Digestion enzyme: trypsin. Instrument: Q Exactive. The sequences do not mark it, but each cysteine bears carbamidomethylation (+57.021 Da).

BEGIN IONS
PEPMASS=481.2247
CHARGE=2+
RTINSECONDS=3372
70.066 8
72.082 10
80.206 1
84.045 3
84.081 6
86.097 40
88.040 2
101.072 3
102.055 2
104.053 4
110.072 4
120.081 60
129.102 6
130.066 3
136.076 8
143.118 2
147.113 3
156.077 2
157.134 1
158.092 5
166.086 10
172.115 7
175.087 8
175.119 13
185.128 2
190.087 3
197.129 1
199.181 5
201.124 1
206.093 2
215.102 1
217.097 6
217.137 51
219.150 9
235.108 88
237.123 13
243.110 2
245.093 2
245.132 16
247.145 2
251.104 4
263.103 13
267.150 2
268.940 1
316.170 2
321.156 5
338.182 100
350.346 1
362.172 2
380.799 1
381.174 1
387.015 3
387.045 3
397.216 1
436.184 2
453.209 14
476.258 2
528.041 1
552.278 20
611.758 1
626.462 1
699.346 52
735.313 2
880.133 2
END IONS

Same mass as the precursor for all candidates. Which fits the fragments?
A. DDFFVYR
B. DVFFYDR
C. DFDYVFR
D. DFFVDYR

Answer: D
Series b and y, matched ions: 2 for A, 4 for B, 3 for C and 6 for D.

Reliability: high, 99%
Fragment matches:
* 338.182 = y2
* 235.108 = a2
* 120.081 = Imm-F
* 699.346 = y5
* 552.278 = y4
* 453.209 = y3
* 263.103 = b2
* 175.119 = y1
* 72.082 = Imm-V
* 219.150 = internal FV-CO
* 136.076 = Imm-Y
* 158.092 = y1-NH3
* 321.156 = y2-NH3
* 88.040 = a1
* 436.184 = y3-NH3
* 247.145 = internal FV
* 362.172 = internal FVD
* 245.093 = b2-H2O
* 215.102 = internal VD